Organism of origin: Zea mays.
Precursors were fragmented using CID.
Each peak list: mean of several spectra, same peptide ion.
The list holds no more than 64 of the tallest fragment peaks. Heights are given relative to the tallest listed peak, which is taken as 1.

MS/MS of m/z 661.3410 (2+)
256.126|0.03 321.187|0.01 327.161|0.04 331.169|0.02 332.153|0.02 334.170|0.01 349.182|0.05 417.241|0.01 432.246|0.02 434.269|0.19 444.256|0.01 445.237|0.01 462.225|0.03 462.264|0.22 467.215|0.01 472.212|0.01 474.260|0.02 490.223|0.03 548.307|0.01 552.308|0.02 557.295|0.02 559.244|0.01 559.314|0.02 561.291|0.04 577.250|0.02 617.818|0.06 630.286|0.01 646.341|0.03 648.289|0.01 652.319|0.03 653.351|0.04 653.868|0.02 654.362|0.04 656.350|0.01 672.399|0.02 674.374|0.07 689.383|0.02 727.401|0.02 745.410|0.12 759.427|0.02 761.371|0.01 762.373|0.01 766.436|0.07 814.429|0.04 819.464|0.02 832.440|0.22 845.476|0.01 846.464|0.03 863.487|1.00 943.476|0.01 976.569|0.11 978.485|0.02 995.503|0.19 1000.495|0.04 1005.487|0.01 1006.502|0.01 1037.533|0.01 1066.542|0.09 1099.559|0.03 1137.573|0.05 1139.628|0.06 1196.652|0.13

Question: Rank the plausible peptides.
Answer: SPAAYSALSDALR (prob. 99%)

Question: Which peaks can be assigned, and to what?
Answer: y8 = 832.44 | y9 = 995.50 | y7 = 745.41 | y10 = 1066.54 | y6 = 674.37 | y12^2 = 617.82 | y11 = 1137.57 | b4 = 327.16 | y5 = 561.29 | y8-H2O = 814.43 | b3 = 256.13 | b5 = 490.22 | a5 = 462.23 | b6 = 577.25 | y7-H2O = 727.40 | y4 = 474.26 | b7 = 648.29 | b6-H2O = 559.24 | b8 = 761.37 | b5-H2O = 472.21

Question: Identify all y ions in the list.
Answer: y4, y5, y6, y7, y8, y9, y10, y11 and y12.

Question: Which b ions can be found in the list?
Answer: b3, b4, b5, b6, b7 and b8.